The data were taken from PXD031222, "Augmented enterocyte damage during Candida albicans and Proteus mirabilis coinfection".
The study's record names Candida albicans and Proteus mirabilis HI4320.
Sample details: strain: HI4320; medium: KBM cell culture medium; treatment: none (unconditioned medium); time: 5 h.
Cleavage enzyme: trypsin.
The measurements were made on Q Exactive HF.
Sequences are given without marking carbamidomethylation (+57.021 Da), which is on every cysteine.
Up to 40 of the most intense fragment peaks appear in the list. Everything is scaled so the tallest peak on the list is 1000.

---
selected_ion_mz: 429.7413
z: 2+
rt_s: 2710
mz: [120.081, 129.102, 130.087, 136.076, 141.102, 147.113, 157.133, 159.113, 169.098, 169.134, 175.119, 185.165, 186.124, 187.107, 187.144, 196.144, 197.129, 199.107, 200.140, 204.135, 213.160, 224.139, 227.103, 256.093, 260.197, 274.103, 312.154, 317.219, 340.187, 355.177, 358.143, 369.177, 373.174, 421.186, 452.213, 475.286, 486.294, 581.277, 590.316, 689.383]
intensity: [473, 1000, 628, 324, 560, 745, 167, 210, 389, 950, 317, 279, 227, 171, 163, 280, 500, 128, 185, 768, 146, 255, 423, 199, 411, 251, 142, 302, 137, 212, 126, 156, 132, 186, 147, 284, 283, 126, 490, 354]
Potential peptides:
  QLMPEIK | fairly confident, 95%
Modifications: none
Calculated mass: 857.4681 Da
Matched intensity: 30%
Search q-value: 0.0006
From protein: L-threonine dehydratase (ilvA, B4F1U4)
Position in protein: 202-208
Observed mass: 857.468 Da
Annotated peaks:
129.102	y1-H2O
147.113	y1
130.087	y1-NH3
260.197	y2
486.294	y4
224.139	b2-H2O
355.177	b3-H2O
340.187	internal PEI
581.277	b5-H2O
358.143	internal MPE